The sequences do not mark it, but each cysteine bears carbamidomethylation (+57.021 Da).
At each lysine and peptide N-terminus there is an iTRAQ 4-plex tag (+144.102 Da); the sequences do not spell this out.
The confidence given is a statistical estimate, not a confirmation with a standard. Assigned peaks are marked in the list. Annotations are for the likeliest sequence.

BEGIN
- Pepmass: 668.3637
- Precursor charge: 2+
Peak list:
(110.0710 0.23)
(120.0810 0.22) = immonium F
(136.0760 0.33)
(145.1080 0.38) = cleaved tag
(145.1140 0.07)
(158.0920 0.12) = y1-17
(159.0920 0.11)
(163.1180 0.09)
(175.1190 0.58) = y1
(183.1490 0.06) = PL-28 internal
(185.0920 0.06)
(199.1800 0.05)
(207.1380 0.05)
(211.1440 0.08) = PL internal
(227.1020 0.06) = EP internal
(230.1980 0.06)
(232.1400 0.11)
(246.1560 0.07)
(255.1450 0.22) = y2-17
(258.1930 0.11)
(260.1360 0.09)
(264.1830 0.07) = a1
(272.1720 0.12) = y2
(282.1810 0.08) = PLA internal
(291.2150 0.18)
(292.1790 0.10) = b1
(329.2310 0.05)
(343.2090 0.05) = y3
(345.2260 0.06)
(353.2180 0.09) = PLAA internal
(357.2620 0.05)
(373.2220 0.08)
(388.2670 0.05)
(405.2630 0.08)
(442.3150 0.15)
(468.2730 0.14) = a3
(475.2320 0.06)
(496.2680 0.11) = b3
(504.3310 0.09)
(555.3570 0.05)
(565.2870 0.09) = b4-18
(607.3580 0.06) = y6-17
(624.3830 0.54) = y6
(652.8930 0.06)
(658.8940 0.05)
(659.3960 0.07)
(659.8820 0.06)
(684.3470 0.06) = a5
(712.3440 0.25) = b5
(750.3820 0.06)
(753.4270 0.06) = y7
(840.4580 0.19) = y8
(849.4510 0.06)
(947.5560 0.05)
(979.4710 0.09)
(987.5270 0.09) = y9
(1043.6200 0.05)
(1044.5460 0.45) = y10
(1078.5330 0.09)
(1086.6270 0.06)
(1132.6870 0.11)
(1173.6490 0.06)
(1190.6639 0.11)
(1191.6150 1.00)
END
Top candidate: FGFSEPLAAPR
Confidence in the match: almost certain, 99%
Mods: only the fixed ones | Chemical formula: C60[13C]3H94N15[15N]O16 | Calculated monoisotopic mass: 1334.7105 Da | Precursor mass error: +1.8 ppm | Matched intensity: 50% | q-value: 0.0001 | Source protein: Ubiquitin-like modifier-activating enzyme 1 (Uba1, Q02053) | Peptide ends: one end was not made by the enzyme | Order taken from the database: P6-A8

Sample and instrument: This one is from Mus musculus. Conditions of this sample: material: sperm; itraq mix: Cmtm4 knockout and wild type. Digestion was done with trypsin. These spectra were measured on Q Exactive.